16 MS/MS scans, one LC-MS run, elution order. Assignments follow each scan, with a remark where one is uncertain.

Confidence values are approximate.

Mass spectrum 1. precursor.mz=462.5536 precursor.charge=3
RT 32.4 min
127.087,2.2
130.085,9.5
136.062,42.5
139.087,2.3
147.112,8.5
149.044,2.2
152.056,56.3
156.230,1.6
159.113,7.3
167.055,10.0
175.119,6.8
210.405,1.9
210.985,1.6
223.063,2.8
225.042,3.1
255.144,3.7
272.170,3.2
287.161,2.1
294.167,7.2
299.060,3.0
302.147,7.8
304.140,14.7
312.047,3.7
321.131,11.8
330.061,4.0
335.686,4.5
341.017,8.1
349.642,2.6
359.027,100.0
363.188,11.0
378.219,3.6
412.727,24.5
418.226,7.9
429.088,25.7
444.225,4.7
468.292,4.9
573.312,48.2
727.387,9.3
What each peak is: y1 (175.119); y2-NH3 (255.144); y2 (272.170); y5++ (287.161); b2 (294.167); internal PGF (302.147); b5-H2O++ (321.131); y6++ (335.686); b6-H2O++ (349.642); b3-H3PO4 (363.188); y5 (573.312); y7 (727.387)
Assignment: RHS[Phospho]PTGPPGFPR 90% / RHSPT[Phospho]GPPGFPR 5%
These differ only in where the modification sits.
Monoisotopic mass: 1384.6401 Da; Share of listed intensity explained: 25%; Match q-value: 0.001; Protein: RNA-binding protein 10 (RBM10, P98175); Species: Homo sapiens; Peptide ends: one end was not made by the enzyme

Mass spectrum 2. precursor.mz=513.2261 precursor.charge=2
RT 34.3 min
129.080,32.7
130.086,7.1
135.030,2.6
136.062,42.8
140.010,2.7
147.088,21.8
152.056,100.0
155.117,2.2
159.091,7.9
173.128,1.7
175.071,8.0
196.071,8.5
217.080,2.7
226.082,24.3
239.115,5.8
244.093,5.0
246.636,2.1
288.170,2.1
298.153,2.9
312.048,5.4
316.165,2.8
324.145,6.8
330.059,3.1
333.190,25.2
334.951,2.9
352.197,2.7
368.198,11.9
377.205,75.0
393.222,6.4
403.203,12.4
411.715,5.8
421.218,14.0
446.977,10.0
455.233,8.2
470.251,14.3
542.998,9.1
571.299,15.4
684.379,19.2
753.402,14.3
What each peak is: y1-NH3 (130.086); imm(W) (159.091); b2 (175.071); b3-H3PO4 (244.093); y2-NH3 (316.165); y2 (333.190); internal LTH (352.197); y6-H3PO4++ (377.205); y3 (470.251); y4 (571.299); y5 (684.379); y6-H3PO4 (753.402)
Assignment: SSS[Phospho]LTHWK 99%
Monoisotopic mass: 1024.4379 Da; Share of listed intensity explained: 36%; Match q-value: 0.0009; Protein: Ragulator complex protein LAMTOR1 (LAMTOR1, Q6IAA8); Species: Homo sapiens; Peptide ends: one end was not made by the enzyme

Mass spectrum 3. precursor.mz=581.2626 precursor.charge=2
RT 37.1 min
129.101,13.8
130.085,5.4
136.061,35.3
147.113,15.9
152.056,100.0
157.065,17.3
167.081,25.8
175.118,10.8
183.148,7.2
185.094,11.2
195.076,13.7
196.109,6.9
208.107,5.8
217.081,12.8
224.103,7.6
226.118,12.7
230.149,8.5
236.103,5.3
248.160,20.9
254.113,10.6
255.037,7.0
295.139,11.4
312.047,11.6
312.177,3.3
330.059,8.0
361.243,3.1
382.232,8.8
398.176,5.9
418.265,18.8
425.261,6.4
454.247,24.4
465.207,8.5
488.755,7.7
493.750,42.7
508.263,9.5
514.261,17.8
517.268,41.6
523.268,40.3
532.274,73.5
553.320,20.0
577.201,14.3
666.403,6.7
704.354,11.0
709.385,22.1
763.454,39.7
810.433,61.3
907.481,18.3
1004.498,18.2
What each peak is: y1-H2O (129.101); y1-NH3 (130.085); y1 (147.113); y2-H2O (230.149); y2 (248.160); b3-H3PO4 (254.113); b2 (255.037); y3 (361.243); y4 (418.265); y8++ (454.247); y9-H3PO4++ (488.755); parent-H3PO4++ (532.274); y6 (709.385); y7 (810.433); y8 (907.481)
Assignment: SS[Phospho]PTQYGLTK 90% / S[Phospho]SPTQYGLTK 5%
These differ only in where the modification sits.
Monoisotopic mass: 1160.5115 Da; Share of listed intensity explained: 34%; Protein: Mitogen-activated protein kinase kinase kinase 20 (MAP3K20, Q9NYL2); Species: Homo sapiens; Peptide ends: one end was not made by the enzyme

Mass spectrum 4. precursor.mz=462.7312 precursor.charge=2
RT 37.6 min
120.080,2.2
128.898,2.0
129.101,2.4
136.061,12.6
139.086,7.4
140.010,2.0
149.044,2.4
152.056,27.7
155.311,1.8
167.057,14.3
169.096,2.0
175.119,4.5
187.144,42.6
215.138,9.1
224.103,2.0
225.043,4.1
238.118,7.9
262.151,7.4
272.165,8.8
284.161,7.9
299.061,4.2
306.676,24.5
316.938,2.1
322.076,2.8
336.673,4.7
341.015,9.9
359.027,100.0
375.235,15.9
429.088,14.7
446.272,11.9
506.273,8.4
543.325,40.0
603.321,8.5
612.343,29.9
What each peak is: internal PA (169.096); y1 (175.119); a2 (187.144); b2 (215.138); y2 (262.151); y5++ (272.165); b3-H3PO4 (284.161); y6-H3PO4++ (306.676); y3 (375.235); y4 (446.272); y5 (543.325); y6-H3PO4 (612.343)
Assignment: TLS[Phospho]PAISR 99%
Monoisotopic mass: 923.4477 Da; Share of listed intensity explained: 46%; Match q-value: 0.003; Protein: F-BAR domain only protein 2 (FCHO2, Q0JRZ9); Species: Homo sapiens; Peptide ends: one end was not made by the enzyme

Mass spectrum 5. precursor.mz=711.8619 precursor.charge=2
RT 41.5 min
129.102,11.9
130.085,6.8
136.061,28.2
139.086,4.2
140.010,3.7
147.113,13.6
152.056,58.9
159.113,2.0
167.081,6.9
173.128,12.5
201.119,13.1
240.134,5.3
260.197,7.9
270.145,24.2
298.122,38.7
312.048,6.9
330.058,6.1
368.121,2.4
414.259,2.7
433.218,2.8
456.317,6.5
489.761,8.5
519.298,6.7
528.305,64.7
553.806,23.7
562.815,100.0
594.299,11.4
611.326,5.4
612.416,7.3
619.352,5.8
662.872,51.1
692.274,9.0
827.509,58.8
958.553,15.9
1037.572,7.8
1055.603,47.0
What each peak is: y1-H2O (129.102); y1-NH3 (130.085); y1 (147.113); a2 (173.128); y2 (260.197); b3-H3PO4 (270.145); b3 (368.121); y7++ (414.259); y4 (456.317); y9-H2O++ (519.298); y9++ (528.305); y10-H3PO4++ (562.815); y5 (612.416); y11-H3PO4++ (619.352); parent-H3PO4++ (662.872); y7 (827.509); y8 (958.553); y9 (1055.603)
Assignment: SLS[Phospho]PMSQRPVLK 99%
Monoisotopic mass: 1421.7102 Da; Share of listed intensity explained: 65%; Protein: Protein diaphanous homolog 3 (DIAPH3, Q9NSV4); Species: Homo sapiens; Peptide ends: one end was not made by the enzyme

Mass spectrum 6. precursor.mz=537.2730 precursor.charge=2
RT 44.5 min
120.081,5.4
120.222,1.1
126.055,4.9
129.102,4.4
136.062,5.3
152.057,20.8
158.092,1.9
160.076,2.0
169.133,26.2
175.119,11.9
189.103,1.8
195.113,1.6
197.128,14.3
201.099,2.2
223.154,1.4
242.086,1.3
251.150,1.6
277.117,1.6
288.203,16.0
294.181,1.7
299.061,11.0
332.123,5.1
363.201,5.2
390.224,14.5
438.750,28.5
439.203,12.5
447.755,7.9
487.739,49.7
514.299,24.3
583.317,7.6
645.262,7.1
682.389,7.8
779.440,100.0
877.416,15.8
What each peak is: y1-NH3 (158.092); a2 (169.133); y1 (175.119); internal PP (195.113); b2 (197.128); y2 (288.203); b3 (294.181); y7-H3PO4++ (390.224); y8-H3PO4++ (438.750); y8++ (487.739); y4 (514.299); y5-H3PO4 (583.317); y6-H3PO4 (682.389); y7-H3PO4 (779.440); y7 (877.416)
Assignment: VPPVS[Phospho]PELR 99%
Monoisotopic mass: 1072.5318 Da; Share of listed intensity explained: 76%; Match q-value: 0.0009; Protein: Chromosome alignment-maintaining phosphoprotein 1 (CHAMP1, Q96JM3); Species: Homo sapiens; Peptide ends: one end was not made by the enzyme

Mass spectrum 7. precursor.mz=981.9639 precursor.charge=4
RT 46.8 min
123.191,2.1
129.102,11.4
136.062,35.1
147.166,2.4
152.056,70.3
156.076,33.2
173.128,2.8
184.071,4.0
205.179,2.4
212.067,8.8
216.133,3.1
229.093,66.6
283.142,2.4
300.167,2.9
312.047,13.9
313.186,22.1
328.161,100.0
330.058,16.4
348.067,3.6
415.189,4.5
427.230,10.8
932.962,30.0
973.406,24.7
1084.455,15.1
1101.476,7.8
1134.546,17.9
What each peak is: y1 (156.076); b2-NH3 (212.067); internal SK (216.133); b2 (229.093); a3 (300.167); internal NVV (313.186); b3 (328.161); y4 (415.189); b4 (427.230); y9 (973.406); y10-NH3 (1084.455); y10 (1101.476)
Assignment: NNVVPSKPGASAISHTVST[Phospho]PELANMQLQGSHNYSTAH 15% / NNVVPSKPGASAISHTVS[Phospho]TPELANMQLQGSHNYSTAH 10% / NNVVPS[Phospho]KPGASAISHTVSTPELANMQLQGSHNYSTAH 10% / NNVVPSKPGAS[Phospho]AISHTVSTPELANMQLQGSHNYSTAH 10% / other 55%
These differ only in where the modification sits.

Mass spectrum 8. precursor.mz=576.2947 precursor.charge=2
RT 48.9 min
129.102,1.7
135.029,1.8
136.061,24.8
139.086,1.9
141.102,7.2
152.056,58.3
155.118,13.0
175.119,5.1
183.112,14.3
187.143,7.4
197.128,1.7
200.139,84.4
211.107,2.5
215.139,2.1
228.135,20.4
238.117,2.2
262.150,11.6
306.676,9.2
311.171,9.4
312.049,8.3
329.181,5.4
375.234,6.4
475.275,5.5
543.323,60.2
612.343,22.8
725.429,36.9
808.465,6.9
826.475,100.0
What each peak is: y1 (175.119); internal IT-CO (187.143); internal IT-H2O (197.128); a2 (200.139); b2-NH3 (211.107); internal IT (215.139); b2 (228.135); y2 (262.150); y6-H3PO4++ (306.676); b3-H2O (311.171); b3 (329.181); y3 (375.234); y5 (543.323); y6-H3PO4 (612.343); y7-H3PO4 (725.429); y8-H3PO4 (826.475)
Assignment: NITLS[Phospho]PAISR 99%
Monoisotopic mass: 1150.5747 Da; Share of listed intensity explained: 73%; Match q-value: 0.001; Protein: F-BAR domain only protein 2 (FCHO2, Q0JRZ9); Species: Homo sapiens; Peptide ends: one end was not made by the enzyme

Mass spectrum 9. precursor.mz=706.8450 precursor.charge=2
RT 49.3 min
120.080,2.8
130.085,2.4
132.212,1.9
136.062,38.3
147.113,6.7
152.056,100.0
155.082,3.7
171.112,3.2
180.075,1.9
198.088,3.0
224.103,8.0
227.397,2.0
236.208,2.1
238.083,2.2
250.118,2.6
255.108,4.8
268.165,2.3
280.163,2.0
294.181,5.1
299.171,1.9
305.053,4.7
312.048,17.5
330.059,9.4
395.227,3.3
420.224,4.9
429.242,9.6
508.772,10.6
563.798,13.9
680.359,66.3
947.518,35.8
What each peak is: imm(F) (120.080); y1-NH3 (130.085); y1 (147.113); b2 (171.112); internal PGL (268.165); y2 (294.181); b3 (299.171); y3 (395.227); y10-H3PO4++ (508.772); y6 (680.359); y9 (947.518)
Assignment: IGQS[Phospho]PGLPSTTFK 99%
Monoisotopic mass: 1411.6748 Da; Share of listed intensity explained: 38%; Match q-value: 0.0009; Protein: Regulation of nuclear pre-mRNA domain-containing protein 2 (RPRD2, Q5VT52); Species: Homo sapiens; Peptide ends: one end was not made by the enzyme

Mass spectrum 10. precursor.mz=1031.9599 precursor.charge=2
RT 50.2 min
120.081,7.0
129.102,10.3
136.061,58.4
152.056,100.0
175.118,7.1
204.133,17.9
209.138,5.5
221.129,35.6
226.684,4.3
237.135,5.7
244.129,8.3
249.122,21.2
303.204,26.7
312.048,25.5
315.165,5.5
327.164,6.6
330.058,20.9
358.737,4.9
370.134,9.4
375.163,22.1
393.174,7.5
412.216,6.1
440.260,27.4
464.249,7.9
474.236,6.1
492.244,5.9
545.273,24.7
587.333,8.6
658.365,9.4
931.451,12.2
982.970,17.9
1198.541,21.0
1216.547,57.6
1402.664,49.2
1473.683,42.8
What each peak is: imm(F) (120.081); y1-H2O (129.102); y2 (204.133); internal HV-CO (209.138); a2 (221.129); internal HV (237.135); internal SGV (244.129); b2 (249.122); y3 (303.204); internal SGVA (315.165); b4-H2O (375.163); b4 (393.174); y4 (440.260); a5 (464.249); b5-H2O (474.236); b5 (492.244); b6-H2O (545.273); y5 (587.333); y6 (658.365); y9 (931.451); parent-H3PO4++ (982.970); y12-H3PO4 (1216.547); y14-H3PO4 (1402.664); y15-H3PO4 (1473.683)
Assignment: TFSGVASVESS[Phospho]SGEAFHVGK 60% / TFSGVASVES[Phospho]SSGEAFHVGK 35%
These differ only in where the modification sits.
Protein: Alpha-2-HS-glycoprotein (AHSG, P12763); Species: Bos taurus

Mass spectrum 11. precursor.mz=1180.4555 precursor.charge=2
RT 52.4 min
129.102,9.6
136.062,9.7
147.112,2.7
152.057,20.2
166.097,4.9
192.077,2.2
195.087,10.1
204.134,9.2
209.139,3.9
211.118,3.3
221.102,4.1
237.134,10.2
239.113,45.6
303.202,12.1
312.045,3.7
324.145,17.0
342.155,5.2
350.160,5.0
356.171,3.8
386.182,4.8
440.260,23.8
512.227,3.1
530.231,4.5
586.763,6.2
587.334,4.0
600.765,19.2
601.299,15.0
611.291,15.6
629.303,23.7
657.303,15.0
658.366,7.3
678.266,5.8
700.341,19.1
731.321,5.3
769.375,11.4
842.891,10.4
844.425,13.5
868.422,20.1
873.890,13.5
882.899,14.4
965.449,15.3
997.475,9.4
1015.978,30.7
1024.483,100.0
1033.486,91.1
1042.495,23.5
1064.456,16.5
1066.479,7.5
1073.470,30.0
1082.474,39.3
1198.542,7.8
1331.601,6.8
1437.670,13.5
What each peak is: y1-H2O (129.102); y1 (147.112); y2 (204.134); a2 (211.118); b2-H2O (221.102); b2 (239.113); y3 (303.202); internal AFH (356.171); b3 (386.182); y4 (440.260); b5-H2O (512.227); b5 (530.231); y5 (587.334); b6-H2O (611.291); b6 (629.303); y6 (658.366); b7 (700.341); y8 (844.425); b9-H3PO4 (868.422); b10-H3PO4 (997.475)
Assignment: HTFSGVAS[Phospho]VES[Phospho]SS[Phospho]GEAFHVGK 45% / HTFSGVAS[Phospho]VES[Phospho]S[Phospho]SGEAFHVGK 25% / HTFSGVAS[Phospho]VESS[Phospho]S[Phospho]GEAFHVGK 25% / HTFSGVASVES[Phospho]S[Phospho]S[Phospho]GEAFHVGK 5%
These differ only in where the modification sits.
Protein: Alpha-2-HS-glycoprotein (AHSG, P12763); Species: Bos taurus

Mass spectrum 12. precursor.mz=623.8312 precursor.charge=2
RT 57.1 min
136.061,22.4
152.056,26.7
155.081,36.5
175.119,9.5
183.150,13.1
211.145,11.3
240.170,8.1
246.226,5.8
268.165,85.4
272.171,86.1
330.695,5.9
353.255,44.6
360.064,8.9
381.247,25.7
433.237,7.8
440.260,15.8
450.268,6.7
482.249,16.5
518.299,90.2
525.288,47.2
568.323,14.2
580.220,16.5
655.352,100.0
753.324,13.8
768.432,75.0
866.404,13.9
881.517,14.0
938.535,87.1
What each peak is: internal PG (155.081); y1 (175.119); a2 (183.150); b2 (211.145); a3 (240.170); b3 (268.165); y2 (272.171); a4 (353.255); b4 (381.247); y4-H3PO4 (440.260); y10-H3PO4++ (518.299); y5-H3PO4 (568.323); y6-H3PO4 (655.352); y6 (753.324); y7-H3PO4 (768.432); y7 (866.404); y8-H3PO4 (881.517); y9-H3PO4 (938.535)
Assignment: LPGLLSQVS[Phospho]PR 99%
Monoisotopic mass: 1245.6482 Da; Share of listed intensity explained: 82%; Protein: Alsin (ALS2, Q96Q42); Species: Homo sapiens; Peptide ends: one end was not made by the enzyme

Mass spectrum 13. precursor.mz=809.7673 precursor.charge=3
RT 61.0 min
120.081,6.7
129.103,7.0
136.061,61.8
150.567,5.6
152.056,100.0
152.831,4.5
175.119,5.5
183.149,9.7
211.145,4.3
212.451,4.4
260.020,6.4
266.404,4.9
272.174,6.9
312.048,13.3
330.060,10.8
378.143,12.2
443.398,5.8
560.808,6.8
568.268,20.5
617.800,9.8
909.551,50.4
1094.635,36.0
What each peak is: y1 (175.119); a2 (183.149); b2 (211.145); y2 (272.174); b3 (378.143); b10++ (568.268); b11++ (617.800); y8 (909.551); y10 (1094.635)
Assignment: PLS[Phospho]PVPHVNNVVNAPLSINIPR 90%
Monoisotopic mass: 2426.2835 Da; Share of listed intensity explained: 39%; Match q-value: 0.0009; Protein: Serine/threonine-protein phosphatase 2A regulatory subunit B'' subunit alpha (PPP2R3A, Q06190); Species: Homo sapiens

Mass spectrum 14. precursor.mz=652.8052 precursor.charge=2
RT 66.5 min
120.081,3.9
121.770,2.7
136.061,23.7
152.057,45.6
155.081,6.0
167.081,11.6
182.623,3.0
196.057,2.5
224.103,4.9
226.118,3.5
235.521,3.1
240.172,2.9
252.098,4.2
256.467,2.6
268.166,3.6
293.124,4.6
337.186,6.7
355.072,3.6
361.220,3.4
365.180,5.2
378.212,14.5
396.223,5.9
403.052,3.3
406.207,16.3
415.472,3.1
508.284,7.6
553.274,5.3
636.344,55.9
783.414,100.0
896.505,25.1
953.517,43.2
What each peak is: imm(F) (120.081); internal PG (155.081); internal PGL (268.166); y3 (361.220); y4 (508.284); y6 (636.344); y7 (783.414); y8 (896.505); y9 (953.517)
Assignment: SS[Phospho]PGLFGAFSVR 55% / S[Phospho]SPGLFGAFSVR 40%
These differ only in where the modification sits.
Protein: Regulation of nuclear pre-mRNA domain-containing protein 2 (RPRD2, Q5VT52); Species: Homo sapiens

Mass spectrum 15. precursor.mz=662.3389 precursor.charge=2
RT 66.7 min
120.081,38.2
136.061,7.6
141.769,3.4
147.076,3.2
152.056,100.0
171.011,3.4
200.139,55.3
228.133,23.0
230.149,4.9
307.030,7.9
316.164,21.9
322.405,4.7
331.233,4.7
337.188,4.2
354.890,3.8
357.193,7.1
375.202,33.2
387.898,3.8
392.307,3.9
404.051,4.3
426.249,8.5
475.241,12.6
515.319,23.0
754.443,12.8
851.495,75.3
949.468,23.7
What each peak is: imm(F) (120.081); a2 (200.139); b2 (228.133); y3 (331.233); b3-H2O (357.193); b3 (375.202); y9-H3PO4++ (426.249); y9++ (475.241); y5 (515.319); y8-H3PO4 (754.443); y9-H3PO4 (851.495); y9 (949.468)
Assignment: NLFPGLS[Phospho]PSALK 85% / other 15%
Monoisotopic mass: 1322.6636 Da; Share of listed intensity explained: 64%; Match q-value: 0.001; Protein: 182 kDa tankyrase-1-binding protein (TNKS1BP1, Q9C0C2); Species: Homo sapiens; Peptide ends: one end was not made by the enzyme

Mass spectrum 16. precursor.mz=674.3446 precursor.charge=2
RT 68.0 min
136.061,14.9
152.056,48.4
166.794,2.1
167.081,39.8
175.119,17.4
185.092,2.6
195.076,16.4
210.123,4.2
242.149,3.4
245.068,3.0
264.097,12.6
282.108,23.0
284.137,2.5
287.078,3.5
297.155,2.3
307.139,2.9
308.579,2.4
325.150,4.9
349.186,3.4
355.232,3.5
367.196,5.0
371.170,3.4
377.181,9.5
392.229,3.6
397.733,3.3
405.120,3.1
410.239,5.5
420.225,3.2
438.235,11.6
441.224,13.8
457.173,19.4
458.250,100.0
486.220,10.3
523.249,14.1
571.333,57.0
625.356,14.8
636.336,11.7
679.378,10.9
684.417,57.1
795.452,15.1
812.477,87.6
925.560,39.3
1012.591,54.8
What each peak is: internal PS-H2O (167.081); y1 (175.119); internal PS (185.092); internal LQ (242.149); internal PW (284.137); b4-H3PO4 (325.150); internal LQL (355.232); b4-H2O (405.120); b5-H3PO4 (438.235); y3-NH3 (441.224); y3 (458.250); y4 (571.333); parent-H3PO4++ (625.356); b7-H3PO4 (679.378); y5 (684.417); y6-NH3 (795.452); y6 (812.477); y7 (925.560); y8 (1012.591)
Assignment: AS[Phospho]PSLQLLPWR 99%
Monoisotopic mass: 1346.6748 Da; Share of listed intensity explained: 70%; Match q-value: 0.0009; Protein: RelA-associated inhibitor (PPP1R13L, Q8WUF5); Species: Homo sapiens; Peptide ends: one end was not made by the enzyme

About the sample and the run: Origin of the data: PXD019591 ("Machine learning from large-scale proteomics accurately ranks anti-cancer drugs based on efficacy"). In terms of species, the sample is from Homo sapiens. Sample details: material: cancer cell line. Proteolysis was carried out with trypsin. The experiment used Q Exactive Plus as its mass spectrometer.